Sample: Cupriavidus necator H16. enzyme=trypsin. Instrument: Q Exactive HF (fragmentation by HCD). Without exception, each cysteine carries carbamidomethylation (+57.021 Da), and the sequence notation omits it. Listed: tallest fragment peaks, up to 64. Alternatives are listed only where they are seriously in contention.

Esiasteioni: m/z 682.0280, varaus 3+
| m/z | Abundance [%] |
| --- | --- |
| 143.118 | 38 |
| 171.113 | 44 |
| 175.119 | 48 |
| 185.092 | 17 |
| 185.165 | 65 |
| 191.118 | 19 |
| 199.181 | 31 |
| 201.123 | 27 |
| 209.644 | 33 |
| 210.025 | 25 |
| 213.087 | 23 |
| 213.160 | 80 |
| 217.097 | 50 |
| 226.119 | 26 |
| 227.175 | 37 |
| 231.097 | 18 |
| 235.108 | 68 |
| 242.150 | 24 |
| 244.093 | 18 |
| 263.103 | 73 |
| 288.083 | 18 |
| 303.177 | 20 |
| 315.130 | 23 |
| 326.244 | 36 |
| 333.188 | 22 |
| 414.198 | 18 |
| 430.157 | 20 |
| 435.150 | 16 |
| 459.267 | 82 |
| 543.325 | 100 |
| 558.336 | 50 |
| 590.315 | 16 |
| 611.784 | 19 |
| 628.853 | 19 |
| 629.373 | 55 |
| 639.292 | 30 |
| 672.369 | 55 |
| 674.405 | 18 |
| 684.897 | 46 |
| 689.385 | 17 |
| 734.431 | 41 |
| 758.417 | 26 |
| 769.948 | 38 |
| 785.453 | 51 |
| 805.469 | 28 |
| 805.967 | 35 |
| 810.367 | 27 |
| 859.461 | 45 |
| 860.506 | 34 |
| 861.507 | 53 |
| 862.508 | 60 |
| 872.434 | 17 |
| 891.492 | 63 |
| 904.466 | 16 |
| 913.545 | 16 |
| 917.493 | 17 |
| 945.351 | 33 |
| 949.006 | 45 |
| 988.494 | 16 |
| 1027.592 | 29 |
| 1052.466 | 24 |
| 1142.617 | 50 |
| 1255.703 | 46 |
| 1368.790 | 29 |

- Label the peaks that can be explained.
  {"543.325": "y5", "263.103": "b2", "235.108": "a2", "891.492": "y17(2+)", "672.369": "y6", "785.453": "y7", "1142.617": "y10", "175.119": "y1", "1255.703": "y11", "684.897": "y12(2+)", "949.006": "y18(2+)", "734.431": "y13(2+)", "769.948": "y14(2+)", "326.244": "int VLL", "805.967": "y15(2+)+i", "1027.592": "y9", "1368.790": "y12", "805.469": "y15(2+)", "242.150": "int AAV", "315.130": "int GN[Deamidated]AA", "333.188": "y3", "244.093": "int GN[Deamidated]A", "288.083": "int DGN[Deamidated]", "913.545": "y8", "435.150": "b4"}

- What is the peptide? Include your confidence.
  FDGN[Deamidated]AAVLLN[Deamidated]NKLEPIGTR - fairly high or FDGN[Deamidated]AAVLLNN[Deamidated]KLEPIGTR - very low
Too few site-determining ions to place the modification firmly.

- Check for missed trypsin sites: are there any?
  Cleavage was missed after K12, for a total of 1.

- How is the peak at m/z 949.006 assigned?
  The signal at m/z 949.006 is annotated y18(2+): the last 18 residues (DGNAAVLLNNKLEPIGTR), charge 2+.

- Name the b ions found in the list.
  b2 and b4.